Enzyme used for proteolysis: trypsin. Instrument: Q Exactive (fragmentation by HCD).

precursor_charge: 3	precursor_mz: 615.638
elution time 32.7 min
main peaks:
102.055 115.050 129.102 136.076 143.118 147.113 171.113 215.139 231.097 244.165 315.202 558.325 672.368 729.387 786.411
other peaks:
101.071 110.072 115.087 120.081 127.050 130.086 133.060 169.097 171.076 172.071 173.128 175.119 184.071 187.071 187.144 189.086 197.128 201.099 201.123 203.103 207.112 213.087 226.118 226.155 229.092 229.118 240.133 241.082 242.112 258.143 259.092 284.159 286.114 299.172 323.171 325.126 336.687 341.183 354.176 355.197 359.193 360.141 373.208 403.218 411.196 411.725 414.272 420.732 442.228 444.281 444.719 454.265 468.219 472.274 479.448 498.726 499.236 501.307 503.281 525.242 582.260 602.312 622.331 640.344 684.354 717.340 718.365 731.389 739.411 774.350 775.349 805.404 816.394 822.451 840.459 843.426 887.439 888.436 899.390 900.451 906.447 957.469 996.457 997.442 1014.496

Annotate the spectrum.
147.113 (y1+ +K), 244.165 (y2+ +P), 315.202 (y3+ +A), 414.272 (y4+ +V), 501.307 (y5+ +S), 558.325 (y6+ +G), 672.368 (y8+ +GG), 336.687 (y8++), 729.387 (y9+ +G), 786.411 (y10+ +G), 843.426 (y11+ +G), 900.451 (y12+ +G), 957.469 (y13+ +G), 1014.496 (y14+ +G), 171.113 (b2+ +VA), 258.143 (b3+ +S), 359.193 (b4+ +T), 472.274 (b5+ +L), 888.436 (b9+), 129.102 (y1-H2O+), 130.086 (y1-NH3+), 226.155 (y2-H2O+), 299.172 (y7-H2O++), 499.236 (y14-NH3++), 240.133 (b3-H2O+), 341.183 (b4-H2O+), 454.265 (b5-H2O+), 684.354 (b7-H2O+), 143.118 (a2+), 444.281 (a5+), 115.050 (GG internal), 169.097 (AP internal), 171.076 (ST-H2O internal), 172.071 (GGG internal), 187.071 (EG internal), 187.144 (TL-CO internal), 189.086 (ST internal), 197.128 (TL-H2O internal), 203.103 (TE-CO internal), 213.087 (TE-H2O internal), 215.139 (TL internal), 229.092 (GGGG internal), 231.097 (TE internal), 241.082 (EE-H2O internal), 259.092 (EE internal), 355.197 (SVAP internal), 360.141 (TEE internal), 373.208 (ASTL internal), 403.218 (STLT internal), 102.055 (imm. E)

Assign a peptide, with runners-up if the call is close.
VASTLTEEGGGGGGGGGSVAPK, secure, 99%

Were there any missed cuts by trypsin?
It has none.